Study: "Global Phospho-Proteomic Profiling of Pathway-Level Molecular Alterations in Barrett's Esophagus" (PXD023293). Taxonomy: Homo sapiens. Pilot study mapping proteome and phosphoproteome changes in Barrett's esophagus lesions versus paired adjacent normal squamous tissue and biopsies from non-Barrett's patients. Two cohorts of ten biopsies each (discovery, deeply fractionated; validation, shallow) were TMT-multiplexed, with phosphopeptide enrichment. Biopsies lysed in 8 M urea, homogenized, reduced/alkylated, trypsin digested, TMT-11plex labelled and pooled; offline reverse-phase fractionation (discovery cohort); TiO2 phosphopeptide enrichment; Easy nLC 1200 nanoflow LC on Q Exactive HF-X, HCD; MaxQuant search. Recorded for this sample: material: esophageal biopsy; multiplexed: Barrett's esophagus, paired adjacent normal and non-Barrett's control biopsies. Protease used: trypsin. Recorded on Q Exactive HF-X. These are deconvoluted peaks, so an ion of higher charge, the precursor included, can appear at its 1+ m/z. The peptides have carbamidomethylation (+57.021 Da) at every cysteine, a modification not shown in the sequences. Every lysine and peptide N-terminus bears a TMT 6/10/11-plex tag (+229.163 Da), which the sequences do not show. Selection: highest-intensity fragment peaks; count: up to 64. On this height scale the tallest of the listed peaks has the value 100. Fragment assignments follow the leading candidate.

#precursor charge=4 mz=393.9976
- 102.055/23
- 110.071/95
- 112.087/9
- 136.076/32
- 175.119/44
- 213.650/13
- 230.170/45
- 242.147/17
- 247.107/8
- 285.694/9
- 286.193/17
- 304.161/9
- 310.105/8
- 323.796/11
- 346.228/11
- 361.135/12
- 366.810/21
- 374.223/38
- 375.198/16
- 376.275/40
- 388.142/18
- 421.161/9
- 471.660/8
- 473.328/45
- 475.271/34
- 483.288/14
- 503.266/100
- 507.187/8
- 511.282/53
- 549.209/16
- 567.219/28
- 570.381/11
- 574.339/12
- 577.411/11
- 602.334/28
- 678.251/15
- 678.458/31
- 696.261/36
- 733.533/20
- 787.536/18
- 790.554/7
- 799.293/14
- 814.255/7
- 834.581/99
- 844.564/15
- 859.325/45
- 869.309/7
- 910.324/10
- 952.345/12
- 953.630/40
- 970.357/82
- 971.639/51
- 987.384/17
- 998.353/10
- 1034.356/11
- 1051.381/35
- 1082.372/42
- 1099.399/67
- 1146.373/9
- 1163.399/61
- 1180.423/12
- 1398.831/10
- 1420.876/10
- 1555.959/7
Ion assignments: b3 at 503.266, y3 at 834.581, immonium H at 110.071, y4 at 971.639, cleaved tag at 230.170, y1 at 376.275, y4-H2O at 953.630, b2 at 374.223, a3 at 475.271, b4 at 602.334, immonium E at 102.055, y2 at 733.533, a4 at 574.339, a2 at 346.228
ID: GSEVHTKK
Match probability: 0.99
Close rivals: -
Formula: C61[13C]12H124N15[15N]3O19
Precursor error: +0.6 ppm
Share of listed intensity explained: 38%
Cleavages seen: 6 of 7
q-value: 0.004
Neutral mass: 1571.961 Da
Order not shown by the fragments: G1-S2